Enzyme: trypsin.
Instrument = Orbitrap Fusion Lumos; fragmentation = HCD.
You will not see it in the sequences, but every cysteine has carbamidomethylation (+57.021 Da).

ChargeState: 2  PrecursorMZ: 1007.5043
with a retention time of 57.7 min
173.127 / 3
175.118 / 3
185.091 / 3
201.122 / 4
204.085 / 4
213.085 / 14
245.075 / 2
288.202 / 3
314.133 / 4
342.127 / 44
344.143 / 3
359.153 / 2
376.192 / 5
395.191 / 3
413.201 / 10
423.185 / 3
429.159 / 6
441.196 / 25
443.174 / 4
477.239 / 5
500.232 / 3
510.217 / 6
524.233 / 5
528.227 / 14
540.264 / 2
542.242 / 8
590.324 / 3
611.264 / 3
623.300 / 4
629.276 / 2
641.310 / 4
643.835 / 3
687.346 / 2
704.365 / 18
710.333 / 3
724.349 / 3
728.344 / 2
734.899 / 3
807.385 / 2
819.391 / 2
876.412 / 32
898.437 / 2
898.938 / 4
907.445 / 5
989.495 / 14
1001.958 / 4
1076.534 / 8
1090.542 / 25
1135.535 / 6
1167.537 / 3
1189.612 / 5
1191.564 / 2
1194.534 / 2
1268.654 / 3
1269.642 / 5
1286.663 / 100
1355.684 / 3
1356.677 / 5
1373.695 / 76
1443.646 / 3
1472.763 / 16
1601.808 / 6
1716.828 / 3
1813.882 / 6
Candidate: VTPDEVSPVTLGDNLTSNR
P(correct): 0.99
Cleavages seen: 16 of 18
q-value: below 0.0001
Precursor neutral mass: 2012.994 Da
Residues whose order the peaks leave open: V1-T2, S17-N18
Assignments:
173.127 / 3 "a2"
175.118 / 3 "y1"
185.091 / 3 "internal-SP"
201.122 / 4 "b2"
204.085 / 4 "none"
213.085 / 14 "internal-PD"
245.075 / 2 "internal-DE"
288.202 / 3 "none"
314.133 / 4 "internal-TPD"
342.127 / 44 "internal-PDE"
344.143 / 3 "internal-DEV"
359.153 / 2 "none"
376.192 / 5 "y3"
395.191 / 3 "b4-H2O"
413.201 / 10 "b4"
423.185 / 3 "none"
429.159 / 6 "none"
441.196 / 25 "internal-PDEV"
443.174 / 4 "internal-TPDE"
477.239 / 5 "y4"
500.232 / 3 "none"
510.217 / 6 "none"
524.233 / 5 "b5-H2O"
528.227 / 14 "internal-PDEVS"
540.264 / 2 "none"
542.242 / 8 "b5"
590.324 / 3 "y5"
611.264 / 3 "none"
623.300 / 4 "b6-H2O"
629.276 / 2 "none"
641.310 / 4 "b6"
643.835 / 3 "y12(2+)"
687.346 / 2 "y13(2+)"
704.365 / 18 "y6"
710.333 / 3 "b7-H2O"
724.349 / 3 "none"
728.344 / 2 "b7"
734.899 / 3 "none"
807.385 / 2 "b8-H2O"
819.391 / 2 "y7"
876.412 / 32 "y8"
898.437 / 2 "y17-H2O(2+)"
898.938 / 4 "y17-NH3(2+)"
907.445 / 5 "y17(2+)"
989.495 / 14 "y9"
1001.958 / 4 "none"
1076.534 / 8 "none"
1090.542 / 25 "y10"
1135.535 / 6 "none"
1167.537 / 3 "none"
1189.612 / 5 "y11"
1191.564 / 2 "none"
1194.534 / 2 "none"
1268.654 / 3 "y12-H2O"
1269.642 / 5 "y12-NH3"
1286.663 / 100 "y12"
1355.684 / 3 "y13-H2O"
1356.677 / 5 "y13-NH3"
1373.695 / 76 "y13"
1443.646 / 3 "none"
1472.763 / 16 "y14"
1601.808 / 6 "y15"
1716.828 / 3 "y16"
1813.882 / 6 "y17"